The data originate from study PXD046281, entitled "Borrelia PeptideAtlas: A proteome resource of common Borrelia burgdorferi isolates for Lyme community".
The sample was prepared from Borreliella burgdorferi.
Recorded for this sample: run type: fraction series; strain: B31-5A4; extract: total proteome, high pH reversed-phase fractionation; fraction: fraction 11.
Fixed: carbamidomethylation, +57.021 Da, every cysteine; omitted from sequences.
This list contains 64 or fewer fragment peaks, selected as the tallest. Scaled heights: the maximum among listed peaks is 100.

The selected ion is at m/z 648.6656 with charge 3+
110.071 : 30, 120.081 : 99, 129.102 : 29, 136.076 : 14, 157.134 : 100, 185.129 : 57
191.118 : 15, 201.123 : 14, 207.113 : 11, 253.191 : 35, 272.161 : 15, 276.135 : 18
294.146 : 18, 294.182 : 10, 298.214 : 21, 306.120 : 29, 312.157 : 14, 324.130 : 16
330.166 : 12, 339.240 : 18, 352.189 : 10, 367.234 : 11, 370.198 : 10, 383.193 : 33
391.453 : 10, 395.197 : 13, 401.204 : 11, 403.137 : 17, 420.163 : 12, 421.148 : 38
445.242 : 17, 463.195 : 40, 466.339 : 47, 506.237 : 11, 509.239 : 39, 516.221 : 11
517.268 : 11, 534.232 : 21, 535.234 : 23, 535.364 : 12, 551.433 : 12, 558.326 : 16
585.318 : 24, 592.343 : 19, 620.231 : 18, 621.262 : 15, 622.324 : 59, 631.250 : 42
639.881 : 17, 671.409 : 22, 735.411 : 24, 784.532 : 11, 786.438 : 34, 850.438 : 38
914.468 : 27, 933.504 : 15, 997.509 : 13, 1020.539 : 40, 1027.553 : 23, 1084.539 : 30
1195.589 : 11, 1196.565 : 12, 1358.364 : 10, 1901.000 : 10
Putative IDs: {"ALESIAFQSFDILNTM(ox)K": "99%"}
Modifications: oxidation on M16
Elemental formula: C87H138N20O28S
Monoisotopic mass: 1942.9710 Da
Precursor error: +2.0 ppm
Intensity explained: 52%
Order not fixed by the main ion series: A1-L2, E3-S4, I5-A6, F7-Q8, M16-K17
Ion assignments:
157.134 a2
120.081 Imm-F
622.324 y5
185.129 b2
1020.539 y9-CH4SO
509.239 y4
850.438 y7
786.438 y7-CH4SO
383.193 b4-H2O
1084.539 y9
129.102 y1-H2O
585.318 b6
735.411 y6
671.409 y6-CH4SO
276.135 y2-H2O
294.146 y2
445.242 y4-CH4SO
558.326 y5-CH4SO
272.161 int. SIA
933.504 y8-CH4SO
312.157 int. LES-H2O
997.509 y8
395.197 y3
330.166 int. LES
401.204 b4